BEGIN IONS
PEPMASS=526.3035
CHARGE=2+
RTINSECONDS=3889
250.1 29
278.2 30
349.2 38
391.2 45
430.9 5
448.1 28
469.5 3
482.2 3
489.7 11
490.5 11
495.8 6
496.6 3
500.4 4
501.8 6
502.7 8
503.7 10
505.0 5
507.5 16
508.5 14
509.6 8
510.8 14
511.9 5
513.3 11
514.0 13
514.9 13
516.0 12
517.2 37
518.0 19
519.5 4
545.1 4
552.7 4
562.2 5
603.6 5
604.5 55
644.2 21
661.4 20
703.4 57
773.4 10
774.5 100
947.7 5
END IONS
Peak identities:
mz,ion
391.2,y3 +PLR[Label:13C(6)]
490.5,y4 +V
604.5,y5 +N
703.4,y6 +V
774.5,y7 +A
469.5,y8(2+) +Y
278.2,b2 +NY
349.2,b3 +A
448.1,b4 +V
562.2,b5 +N
661.4,b6 +V
644.2,b6-17
250.1,a2
517.2,parent-18(2+)
Likeliest peptide: NYAVNVPLR[Label:13C(6)]
Confidence in the match: 99%
Competing matches: none
PTMs: a heavy SILAC label on R9
Molecular formula: C41[13C]6H76N14O13
Theoretical neutral mass: 1050.5918 Da
Precursor mass error: +0.7 ppm
Intensity explained: 69%
Backbone bonds with an ion: 6 of 8
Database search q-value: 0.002
Species: Saccharomyces cerevisiae
Observed mass: 1050.592 Da

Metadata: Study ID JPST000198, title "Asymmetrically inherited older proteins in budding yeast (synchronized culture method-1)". organism=Saccharomyces cerevisiae. Experimental condition: material: daughter cells; treatment: alpha-factor synchronization; time: one cell cycle after G1 release; fraction: fraction 20. enzyme=trypsin. The mass spectrometer was LTQ Orbitrap. Low-resolution MS/MS; allow 0.5 m/z on fragment masses.